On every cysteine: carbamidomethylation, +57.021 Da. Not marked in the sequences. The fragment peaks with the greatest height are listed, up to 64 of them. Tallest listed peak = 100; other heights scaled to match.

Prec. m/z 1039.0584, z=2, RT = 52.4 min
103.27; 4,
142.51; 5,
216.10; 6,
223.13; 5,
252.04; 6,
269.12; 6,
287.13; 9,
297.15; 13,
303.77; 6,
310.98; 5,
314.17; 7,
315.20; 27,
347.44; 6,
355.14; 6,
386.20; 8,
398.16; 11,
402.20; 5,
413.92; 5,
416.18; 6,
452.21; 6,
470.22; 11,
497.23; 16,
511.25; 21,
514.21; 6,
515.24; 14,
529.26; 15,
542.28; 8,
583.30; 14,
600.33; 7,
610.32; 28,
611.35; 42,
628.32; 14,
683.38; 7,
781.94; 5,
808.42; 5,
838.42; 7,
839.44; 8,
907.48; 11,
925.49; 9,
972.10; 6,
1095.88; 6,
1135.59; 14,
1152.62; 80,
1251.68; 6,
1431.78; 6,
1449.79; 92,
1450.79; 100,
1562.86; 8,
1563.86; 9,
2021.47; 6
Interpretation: VGGTAELPTVPTTELPAQPAK
Match confidence: 0.90
Not ruled out: none
Modifications: none | Chemical formula: C92H153N23O31 | Calculated monoisotopic mass: 2076.1103 Da | Precursor mass error: -3.9 ppm | Intensity explained: 74% | Cleavages seen: 7 of 20 | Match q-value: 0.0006 | Protein match: Charged multivesicular body protein 4b-like (LOC116300389, A0A6P8IEC3) | Observed mass: 2076.102 Da
Fragment matches:
y3 +PAK	315.20
y6 +PAQ	611.35
y11	1152.62
y12 +V	1251.68
y14 +PT	1449.79
y15 +L	1562.86
y15++	781.94
b5	386.20
b6 +E	515.24
b7 +L	628.32
b10 +PTV	925.49
y11-NH3	1135.59
y14-H2O	1431.78
b4-H2O	297.15
b6-H2O	497.23
b7-H2O	610.32
b9-H2O	808.42
b10-H2O	907.48
a7	600.33
internal GGT	216.10
internal GGTA	287.13
internal AEL	314.17
internal PTTEL	542.28
y14 iso1	1450.79
y15 iso1	1563.86

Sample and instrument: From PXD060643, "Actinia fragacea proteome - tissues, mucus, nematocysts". Material from Actinia fragacea was analysed. Conditions of this sample: extract: SDT buffer protein extract, trypsin digest. Enzyme used for proteolysis: trypsin. Measurements were performed with Q Exactive HF as the instrument.